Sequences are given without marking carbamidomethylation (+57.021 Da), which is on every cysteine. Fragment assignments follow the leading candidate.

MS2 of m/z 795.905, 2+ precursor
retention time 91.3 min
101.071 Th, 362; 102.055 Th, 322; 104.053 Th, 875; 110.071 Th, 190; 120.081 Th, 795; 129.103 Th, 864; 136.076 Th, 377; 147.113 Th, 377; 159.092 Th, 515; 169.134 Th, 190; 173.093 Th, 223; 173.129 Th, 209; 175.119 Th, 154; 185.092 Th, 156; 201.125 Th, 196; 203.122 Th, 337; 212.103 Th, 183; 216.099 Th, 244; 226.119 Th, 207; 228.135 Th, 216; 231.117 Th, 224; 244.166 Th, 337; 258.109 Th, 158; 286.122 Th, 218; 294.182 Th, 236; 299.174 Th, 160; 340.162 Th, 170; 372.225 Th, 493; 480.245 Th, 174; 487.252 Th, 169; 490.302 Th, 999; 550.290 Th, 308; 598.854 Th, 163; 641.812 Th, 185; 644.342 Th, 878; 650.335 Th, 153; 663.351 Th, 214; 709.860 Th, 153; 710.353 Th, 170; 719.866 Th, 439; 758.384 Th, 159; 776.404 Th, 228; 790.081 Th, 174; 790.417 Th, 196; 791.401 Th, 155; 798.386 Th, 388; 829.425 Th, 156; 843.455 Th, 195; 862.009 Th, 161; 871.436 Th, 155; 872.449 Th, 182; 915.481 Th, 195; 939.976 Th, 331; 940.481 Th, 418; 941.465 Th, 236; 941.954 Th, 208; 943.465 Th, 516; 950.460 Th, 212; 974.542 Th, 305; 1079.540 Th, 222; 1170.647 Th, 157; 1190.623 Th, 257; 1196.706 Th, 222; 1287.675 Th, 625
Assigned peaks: 147.113 (y1 +K); 294.182 (y2 +F); 490.302 (y4 +PV); 974.542 (y8); 1190.623 (y10 +SE); 1287.675 (y11 +P); 644.342 (y11^2+); 709.860 (y12^2+ +M); 173.093 (b2 +AT); 129.103 (y1-18); 286.122 (b3-18); 101.071 (Imm-Q); 102.055 (Imm-E); 104.053 (Imm-M); 120.081 (Imm-F); 159.092 (Imm-W)
Peptide: ATMPSEGWQIPVFK (0.99)
PTMs: none
Molecular formula: C74H111N17O20S
Theoretical neutral mass: 1589.7912 Da
Intensity explained: 42%
Bond coverage: 7 of 13
Measured neutral mass: 1589.795 Da
Residues whose order the peaks leave open: A1-T2, S5-E6, G7-I10, P11-V12

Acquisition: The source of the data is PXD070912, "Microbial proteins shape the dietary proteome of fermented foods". Sample details: material: tempeh; extract: SDS lysate, S-Trap tryptic peptides. Digested with trypsin. The instrument was Orbitrap Exploris 480, and the fragmentation method was HCD.